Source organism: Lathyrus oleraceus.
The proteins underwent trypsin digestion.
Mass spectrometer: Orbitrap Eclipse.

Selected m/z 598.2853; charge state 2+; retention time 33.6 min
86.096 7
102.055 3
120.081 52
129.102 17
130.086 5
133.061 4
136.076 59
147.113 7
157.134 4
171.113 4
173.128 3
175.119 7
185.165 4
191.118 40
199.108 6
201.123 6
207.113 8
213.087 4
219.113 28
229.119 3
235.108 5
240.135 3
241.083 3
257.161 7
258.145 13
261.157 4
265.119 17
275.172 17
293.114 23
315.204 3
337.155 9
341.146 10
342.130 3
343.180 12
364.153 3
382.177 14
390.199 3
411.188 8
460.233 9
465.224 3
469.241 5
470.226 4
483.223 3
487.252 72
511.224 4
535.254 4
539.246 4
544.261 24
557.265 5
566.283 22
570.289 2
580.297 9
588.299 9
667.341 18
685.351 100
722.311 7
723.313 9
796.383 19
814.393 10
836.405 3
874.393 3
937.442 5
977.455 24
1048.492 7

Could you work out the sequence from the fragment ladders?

Since the precursor at m/z 598.2853 has charge 2+, its neutral mass is 1194.556 Da.

Start at 19.018 (water plus a proton) and follow the y series from the C-terminus:
y1 147.113: +128.095 = K
y2 275.172: +128.059 = Q
y3 390.199: +115.027 = D
y4 487.252: +97.053 = P
y5 588.299: +101.047 = T
y6 685.351: +97.052 = P
y7 814.393: +129.042 = E
y8 977.455: +163.062 = Y
y9 1048.492: +71.037 = A
From the last y ion to the whole peptide (MH+): 147.07 = F

In the b series, reading runs from the N-terminus and begins at a proton (1.007):
b2 219.113: +218.106 = maybe A + F; order not shown
b3 382.177: +163.064 = Y
b4 511.224: +129.047 = E

FAYEPTPDQK matches; calculated mass 1194.556 Da.

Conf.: very strong, 99%
Labelled peaks:
- 102.06: E immonium
- 120.08: F immonium
- 129.10: y1-H2O
- 130.09: y1-NH3
- 136.08: Y immonium
- 147.11: y1
- 171.11: internal-PT-CO
- 191.12: a2
- 199.11: internal-PT
- 207.11: internal-AY-CO
- 213.09: internal-PD
- 219.11: b2
- 235.11: internal-AY
- 257.16: y2-H2O
- 258.15: y2-NH3
- 265.12: internal-YE-CO
- 275.17: y2
- 293.11: internal-YE
- 341.15: internal-PDQ
- 343.18: y6(2+)
- 364.15: internal-AYE
- 382.18: b3
- 390.20: y3
- 411.19: internal-PTPD
- 469.24: y4-H2O
- 470.23: y4-NH3
- 483.22: a4
- 487.25: y4
- 511.22: b4
- 539.25: internal-PTPDQ
- 570.29: y5-H2O
- 588.30: y5
- 667.34: y6-H2O
- 685.35: y6
- 796.38: y7-H2O
- 814.39: y7
- 977.46: y8
- 1048.49: y9